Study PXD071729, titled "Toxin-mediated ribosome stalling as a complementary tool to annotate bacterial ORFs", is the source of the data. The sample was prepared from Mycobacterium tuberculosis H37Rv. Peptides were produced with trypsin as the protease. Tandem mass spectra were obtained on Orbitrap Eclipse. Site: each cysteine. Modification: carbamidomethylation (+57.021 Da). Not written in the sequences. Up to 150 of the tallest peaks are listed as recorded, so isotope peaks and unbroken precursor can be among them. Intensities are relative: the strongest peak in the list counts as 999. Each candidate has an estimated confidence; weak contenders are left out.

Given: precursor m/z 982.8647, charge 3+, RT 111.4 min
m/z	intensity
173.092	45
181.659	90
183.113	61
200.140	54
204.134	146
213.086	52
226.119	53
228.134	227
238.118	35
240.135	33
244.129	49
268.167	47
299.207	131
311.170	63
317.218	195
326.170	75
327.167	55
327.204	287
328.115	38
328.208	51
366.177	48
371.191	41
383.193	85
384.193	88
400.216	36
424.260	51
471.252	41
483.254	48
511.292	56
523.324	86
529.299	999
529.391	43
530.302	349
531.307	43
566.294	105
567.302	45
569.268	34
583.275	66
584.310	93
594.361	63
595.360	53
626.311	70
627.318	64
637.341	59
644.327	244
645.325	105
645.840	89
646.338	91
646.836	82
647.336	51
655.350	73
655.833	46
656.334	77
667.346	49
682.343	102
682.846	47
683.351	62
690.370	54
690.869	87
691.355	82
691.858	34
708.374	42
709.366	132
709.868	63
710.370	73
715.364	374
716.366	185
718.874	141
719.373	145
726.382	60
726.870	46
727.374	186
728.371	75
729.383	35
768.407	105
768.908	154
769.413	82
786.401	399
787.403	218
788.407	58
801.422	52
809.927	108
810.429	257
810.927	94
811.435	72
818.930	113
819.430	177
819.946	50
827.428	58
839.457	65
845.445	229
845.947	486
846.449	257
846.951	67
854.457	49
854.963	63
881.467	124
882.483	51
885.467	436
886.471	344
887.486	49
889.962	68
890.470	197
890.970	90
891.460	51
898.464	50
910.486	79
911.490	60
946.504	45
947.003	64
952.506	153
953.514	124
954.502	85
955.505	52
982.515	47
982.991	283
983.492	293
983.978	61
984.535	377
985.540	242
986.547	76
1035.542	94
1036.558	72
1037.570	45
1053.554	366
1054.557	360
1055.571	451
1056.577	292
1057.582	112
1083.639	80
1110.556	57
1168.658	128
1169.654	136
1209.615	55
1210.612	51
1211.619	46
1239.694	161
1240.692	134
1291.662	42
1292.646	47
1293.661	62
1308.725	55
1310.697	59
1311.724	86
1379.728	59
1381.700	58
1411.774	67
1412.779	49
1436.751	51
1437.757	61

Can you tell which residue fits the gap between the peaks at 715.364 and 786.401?
The difference is 71.037, which corresponds to alanine (A), residue mass 71.037.

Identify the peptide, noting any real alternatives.
AGVVPVADTAATPSAAGVTAALAVVAADPDLGK
Posterior probability: 99%

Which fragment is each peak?
173.092 -> internal TA, 200.140 -> a3, 204.134 -> y2, 213.086 -> internal DP, 226.119 -> internal TAA-H2O, 228.134 -> b3, 244.129 -> internal TAA, 268.167 -> internal PVA, 299.207 -> y3-H2O, 317.218 -> y3, 326.170 -> internal PDL, 327.167 -> internal PSAA, 327.204 -> b4, 328.115 -> internal DPD, 328.208 -> b4 iso1, 383.193 -> internal PVAD, 424.260 -> b5, 483.254 -> internal PSAAGV, 511.292 -> y5-H2O, 523.324 -> b6, 529.299 -> y5, 530.302 -> y5 iso1, 531.307 -> y5 iso2, 594.361 -> b7, 626.311 -> y6-H2O, 644.327 -> y6, 645.325 -> y6 iso1, 715.364 -> y7, 716.366 -> y7 iso1, 786.401 -> y8, 787.403 -> y8 iso1, 788.407 -> y8 iso2, 810.429 -> b9, 811.435 -> b9 iso1, 819.946 -> y18(2+), 881.467 -> b10, 885.467 -> y9, 886.471 -> y9 iso1, 890.470 -> y20-NH3(2+), 890.970 -> y20-NH3(2+) iso1, 952.506 -> b11, 953.514 -> b11 iso1, 984.535 -> y10, 985.540 -> y10 iso1, 986.547 -> y10 iso2, 1035.542 -> b12-H2O, 1053.554 -> b12, 1054.557 -> b12 iso1, 1055.571 -> y11, 1056.577 -> y11 iso1, 1057.582 -> y11 iso2, 1168.658 -> y12, 1169.654 -> y12 iso1, 1239.694 -> y13, 1240.692 -> y13 iso1, 1310.697 -> y29(2+), 1379.728 -> b16, 1411.774 -> y15, 1412.779 -> y15 iso1, 1436.751 -> b17, 1437.757 -> b17 iso1

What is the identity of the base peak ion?
For m/z 529.299, the assignment is y5: the last 5 residues (PDLGK), charge 1+.